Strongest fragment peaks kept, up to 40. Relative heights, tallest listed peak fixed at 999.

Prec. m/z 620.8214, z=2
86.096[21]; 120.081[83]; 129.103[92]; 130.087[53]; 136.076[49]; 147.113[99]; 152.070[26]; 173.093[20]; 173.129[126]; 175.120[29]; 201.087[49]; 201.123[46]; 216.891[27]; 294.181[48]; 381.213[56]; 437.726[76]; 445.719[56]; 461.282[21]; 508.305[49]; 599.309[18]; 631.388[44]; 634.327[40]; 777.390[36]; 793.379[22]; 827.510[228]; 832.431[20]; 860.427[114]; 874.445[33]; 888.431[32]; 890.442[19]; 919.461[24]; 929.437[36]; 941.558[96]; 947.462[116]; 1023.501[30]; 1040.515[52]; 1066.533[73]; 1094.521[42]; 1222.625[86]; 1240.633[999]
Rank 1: TVYRNPESFK
Estimated confidence: 0.99
Mods: none
Chemical formula: C56H85N15O17
Calculated monoisotopic mass: 1239.6248 Da
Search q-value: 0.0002
Protein match: HIG1 domain family member 2A, mitochondrial (HIGD2A, Q9BW72)
Location: 27-36
Protein's organism: Homo sapiens
Neutral mass: 1239.628 Da
Residues whose order the peaks leave open: T1-V2, Y3-N5, P6-E7
Labelled peaks: Imm-F = 120.081, y1-H2O = 129.103, y1-NH3 = 130.087, Imm-Y = 136.076, y1 = 147.113, a2 = 173.129, b2 = 201.123, y2 = 294.181, y3 = 381.213, b5 = 634.327, a7 = 832.431, b7 = 860.427, a8 = 919.461, b8-H2O = 929.437, b8 = 947.462, y8 = 1040.515, a9 = 1066.533, b9 = 1094.521, prec = 1240.633

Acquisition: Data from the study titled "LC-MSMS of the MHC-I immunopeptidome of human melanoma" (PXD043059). The sample comes from Homo sapiens. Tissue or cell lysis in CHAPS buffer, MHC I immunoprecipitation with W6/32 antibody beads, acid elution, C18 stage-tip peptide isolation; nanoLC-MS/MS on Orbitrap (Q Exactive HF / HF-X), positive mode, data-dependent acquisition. No protease digestion was performed before the peptides were measured.